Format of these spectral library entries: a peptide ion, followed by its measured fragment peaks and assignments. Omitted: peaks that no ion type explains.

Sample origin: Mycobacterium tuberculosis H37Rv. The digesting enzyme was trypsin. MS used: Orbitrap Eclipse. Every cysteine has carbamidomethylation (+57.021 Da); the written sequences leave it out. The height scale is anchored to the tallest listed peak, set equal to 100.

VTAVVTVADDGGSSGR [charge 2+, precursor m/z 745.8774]
143.118 ... 9 int. AV-CO
171.113 ... 6 int. AV
173.092 ... 5 int. TA
173.128 ... 10 a2
175.119 ... 12 y1
183.113 ... 21 b2-H2O
201.124 ... 11 b2
254.150 ... 71 b3-H2O
272.162 ... 24 b3
343.235 ... 29 a4
353.219 ... 15 b4-H2O
371.230 ... 46 b4
470.299 ... 10 b5
520.251 ... 34 y6
553.335 ... 17 b6-H2O
571.350 ... 6 b6
635.278 ... 25 y7
750.304 ... 31 y8
821.343 ... 92 y9
920.409 ... 37 y10
1021.457 ... 100 y11
1120.526 ... 74 y12
1219.596 ... 8 y13
1220.599 ... 10 y13 M+1
1290.630 ... 8 y14
1291.628 ... 10 y14 M+1
ID confidence: very strong

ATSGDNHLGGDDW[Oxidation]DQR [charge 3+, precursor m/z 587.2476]
110.071 ... 6 imm H
145.097 ... 27 a2
173.092 ... 25 b2
175.119 ... 100 y1
303.179 ... 45 y2
401.178 ... 12 y3-NH3
418.207 ... 14 y3
620.275 ... 20 y4
664.785 ... 14 y11(2+)
735.315 ... 11 y5
750.819 ... 20 y13(2+)
794.328 ... 44 y14(2+)
964.379 ... 80 y8
1077.467 ... 27 y9
ID confidence: strong

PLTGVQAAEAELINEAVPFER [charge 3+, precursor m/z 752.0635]
120.081 ... 63 imm F
175.119 ... 52 y1
183.149 ... 17 a2
226.119 ... 15 y3(2+)
300.156 ... 12 int. EAV
315.131 ... 14 int. NEA
468.282 ... 11 b5
531.260 ... 20 y4-NH3
548.285 ... 100 y4
596.342 ... 16 b6
647.353 ... 35 y5
667.379 ... 18 b7
718.390 ... 45 y6
738.411 ... 17 b8
847.431 ... 23 y7
867.460 ... 25 b9
938.498 ... 19 b10
944.450 ... 12 y8-NH3
961.477 ... 72 y8
1067.540 ... 53 b11
1074.556 ... 24 y9
1180.620 ... 22 b12
ID confidence: very strong